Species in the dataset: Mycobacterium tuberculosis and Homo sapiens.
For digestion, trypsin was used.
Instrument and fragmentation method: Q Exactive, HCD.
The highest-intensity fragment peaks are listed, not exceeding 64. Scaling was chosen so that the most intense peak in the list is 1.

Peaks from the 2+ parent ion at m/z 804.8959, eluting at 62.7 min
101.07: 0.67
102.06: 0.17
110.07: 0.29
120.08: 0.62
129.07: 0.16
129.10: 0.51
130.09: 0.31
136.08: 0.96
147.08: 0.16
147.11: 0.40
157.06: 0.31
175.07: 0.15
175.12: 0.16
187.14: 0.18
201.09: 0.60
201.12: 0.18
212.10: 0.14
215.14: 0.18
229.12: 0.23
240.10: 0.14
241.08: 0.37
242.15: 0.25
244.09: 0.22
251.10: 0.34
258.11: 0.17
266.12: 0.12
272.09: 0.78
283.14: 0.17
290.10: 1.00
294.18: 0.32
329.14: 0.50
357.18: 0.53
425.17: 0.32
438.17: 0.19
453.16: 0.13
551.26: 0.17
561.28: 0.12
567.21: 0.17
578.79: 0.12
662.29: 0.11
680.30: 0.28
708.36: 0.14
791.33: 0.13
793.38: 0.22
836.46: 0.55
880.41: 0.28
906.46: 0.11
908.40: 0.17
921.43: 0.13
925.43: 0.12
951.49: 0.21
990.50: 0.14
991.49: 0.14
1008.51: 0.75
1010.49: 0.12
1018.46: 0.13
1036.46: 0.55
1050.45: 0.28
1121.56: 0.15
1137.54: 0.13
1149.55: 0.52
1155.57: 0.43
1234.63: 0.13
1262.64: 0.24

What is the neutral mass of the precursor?
Neutral mass = 2 × (m/z − 1.00728) = 1607.777 Da.

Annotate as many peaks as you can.
1010.49: y(9) | 229.12: b(2) | 357.18: b(3) | 908.40: b(8) | 1036.46: b(9) | 1149.55: b(10) | 1262.64: b(11) | 201.09: y(2)-H2O | 329.14: y(3)-H2O | 1018.46: b(9)-H2O | 201.12: a(2) | 880.41: a(8) | 1121.56: a(10) | 1234.63: a(11) | 438.17: internal GDHQ | 101.07: imm. Q | 102.06: imm. E | 110.07: imm. H

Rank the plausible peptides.
IDQLEGDHQLIQEA
Conf.: 98%

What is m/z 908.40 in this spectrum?
The m/z 908.40 peak is b(8), meaning the first 8 residues (IDQLEGDH), charge 1+.

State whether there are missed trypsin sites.
No.